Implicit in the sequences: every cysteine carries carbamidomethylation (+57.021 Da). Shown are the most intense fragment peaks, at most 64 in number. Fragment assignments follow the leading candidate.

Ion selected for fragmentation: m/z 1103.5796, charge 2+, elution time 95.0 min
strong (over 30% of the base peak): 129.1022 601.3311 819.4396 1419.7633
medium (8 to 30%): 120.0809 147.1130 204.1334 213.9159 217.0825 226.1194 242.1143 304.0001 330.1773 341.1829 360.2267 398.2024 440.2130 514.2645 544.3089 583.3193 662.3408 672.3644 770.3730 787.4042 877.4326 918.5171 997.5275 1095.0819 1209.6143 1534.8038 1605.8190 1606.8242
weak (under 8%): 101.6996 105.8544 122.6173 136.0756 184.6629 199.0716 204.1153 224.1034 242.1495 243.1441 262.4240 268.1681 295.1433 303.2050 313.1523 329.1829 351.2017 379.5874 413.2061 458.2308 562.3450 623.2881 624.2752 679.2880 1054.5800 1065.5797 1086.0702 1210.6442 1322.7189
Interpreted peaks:
  147.1130 y1 +K
  204.1334 y2 +G
  303.2050 y3 +V
  360.2267 y4 +G
  544.3089 y6 +PS
  601.3311 y7 +G
  672.3644 y8 +A
  819.4396 y9 +F
  918.5171 y10 +V
  1065.5797 y11 +F
  1209.6143 y13 +GS
  1322.7189 y14 +I
  1419.7633 y15 +P
  242.1495 b3 +AGL
  329.1829 b4 +S
  458.2308 b5 +E
  787.4042 b8 +SNK
  997.5275 b10 +PI
  1534.8038 b15
  1605.8190 b16 +A
  129.1022 y1-H2O
  583.3193 y7-H2O
  440.2130 b5-H2O
  770.3730 b8-NH3
  1095.0819 prec-NH3^2
  199.0716 internal-SE-H2O
  217.0825 internal-SE
  224.1034 internal-GPS-H2O
  226.1194 internal-AGP
  242.1143 internal-GPS
  243.1441 internal-NK
  268.1681 internal-PIG
  313.1523 internal-AGPS
  330.1773 internal-SNK
  341.1829 internal-PSGV
  398.2024 internal-PSGVG
  120.0809 immonium F
  1606.8242 b16 M+1
First choice: AGLSESNKPIGSFVFAGPSGVGK - 99%
Mods: none
Elemental formula: C99H156N26O31
Bond coverage: 16 of 22
Taxon: Helicobacter cinaedi
Stretches of unproven order: A1-L3, S6-K8, G11-S12, P18-S19

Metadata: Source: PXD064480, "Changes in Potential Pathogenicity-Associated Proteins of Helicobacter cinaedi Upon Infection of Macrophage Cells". In terms of species, the sample is from Helicobacter cinaedi CCUG 18818 = ATCC BAA-847. The peptides come from proteins digested with trypsin. Measurements were performed with Q Exactive HF as the instrument.